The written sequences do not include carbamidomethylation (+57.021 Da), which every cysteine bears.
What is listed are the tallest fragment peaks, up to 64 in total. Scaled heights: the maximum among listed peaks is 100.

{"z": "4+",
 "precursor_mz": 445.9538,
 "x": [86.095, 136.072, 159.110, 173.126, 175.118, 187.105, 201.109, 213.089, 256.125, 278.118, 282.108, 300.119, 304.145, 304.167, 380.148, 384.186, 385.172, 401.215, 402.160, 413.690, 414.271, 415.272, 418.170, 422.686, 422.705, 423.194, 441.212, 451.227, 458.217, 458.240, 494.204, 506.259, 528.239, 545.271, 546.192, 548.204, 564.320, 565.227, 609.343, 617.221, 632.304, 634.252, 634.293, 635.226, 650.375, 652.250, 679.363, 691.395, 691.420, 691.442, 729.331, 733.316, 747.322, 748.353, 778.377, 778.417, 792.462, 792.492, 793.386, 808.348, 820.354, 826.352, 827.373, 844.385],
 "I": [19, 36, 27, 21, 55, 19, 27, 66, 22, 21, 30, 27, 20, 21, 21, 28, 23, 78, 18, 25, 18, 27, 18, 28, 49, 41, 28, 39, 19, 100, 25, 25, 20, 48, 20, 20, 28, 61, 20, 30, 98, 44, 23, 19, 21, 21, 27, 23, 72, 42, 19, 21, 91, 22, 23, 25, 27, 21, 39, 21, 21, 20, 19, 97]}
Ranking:
1. TDYNASVSVPDSSGPER - 99%
Elemental formula: C73H113N21O31 | Theoretical neutral mass: 1779.7911 Da | Mass error: -2.8 ppm | Backbone bonds with an ion: 11 of 16 | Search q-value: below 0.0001 | Protein's organism: Homo sapiens | Observed mass: 1779.786 Da
Identified fragments:
175.118: y1
201.109: y3^2
213.089: int(PD)
282.108: int(PDS-H2O)
300.119: int(PDS)
304.167: y2
380.148: b3
384.186: y3-NH3
401.215: y3
413.690: y8-H2O^2
422.686: y8^2
441.212: y4-NH3
458.240: y4
528.239: y5-NH3
545.271: y5
548.204: b5-NH3
565.227: b5
632.304: y6
634.252: b6-H2O
635.226: b6-NH3
652.250: b6
733.316: b7-H2O
747.322: y7
820.354: b8-H2O
844.385: y8

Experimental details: The sample was sourced from Homo sapiens. Shotgun proteome profiling of a human induced pluripotent stem cell line using a long monolithic silica C18 column without prefractionation. Replicate injections were measured to build a protein database; no experimental comparison is designed. Sample conditions: material: induced pluripotent stem cells; strain: 32R1-P32. The protease here was trypsin. Measurements were performed with TripleTOF 5600 as the instrument.